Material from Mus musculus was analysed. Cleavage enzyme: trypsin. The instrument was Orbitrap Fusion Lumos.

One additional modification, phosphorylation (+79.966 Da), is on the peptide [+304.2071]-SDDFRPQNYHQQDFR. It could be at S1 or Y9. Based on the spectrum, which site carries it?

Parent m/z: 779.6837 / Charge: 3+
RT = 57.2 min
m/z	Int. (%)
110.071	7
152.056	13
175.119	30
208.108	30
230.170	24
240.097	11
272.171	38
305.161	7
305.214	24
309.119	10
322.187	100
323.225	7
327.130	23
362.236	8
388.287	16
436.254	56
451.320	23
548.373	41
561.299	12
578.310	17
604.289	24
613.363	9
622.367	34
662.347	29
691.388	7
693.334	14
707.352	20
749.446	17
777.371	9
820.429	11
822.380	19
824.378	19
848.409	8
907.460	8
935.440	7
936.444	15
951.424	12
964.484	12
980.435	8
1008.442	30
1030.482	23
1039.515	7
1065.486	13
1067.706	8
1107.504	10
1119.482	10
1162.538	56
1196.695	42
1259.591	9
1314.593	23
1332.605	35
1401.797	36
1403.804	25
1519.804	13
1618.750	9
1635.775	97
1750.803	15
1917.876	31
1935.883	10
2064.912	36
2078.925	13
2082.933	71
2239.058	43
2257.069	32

site: S1 | peptide: [+304.2071]-S[+79.9663]DDFRPQNYHQQDFR. On the basis of y10 at 1332.605, y12 at 1635.775 and y13 at 1750.803, the site that fits is S1, not Y9.

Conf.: confident, 99%
Peaks accounted for:
  110.071 imm(H)
  175.119 y1
  305.161 y2-NH3
  305.214 cleaved tag
  322.187 y2
  604.289 b3-H3PO4
  693.334 y5
  907.460 b5-H3PO4
  1107.504 y8
  1314.593 y10-H2O
  1332.605 y10
  1618.750 y12-NH3
  1635.775 y12
  1750.803 y13
  1917.876 b13-H3PO4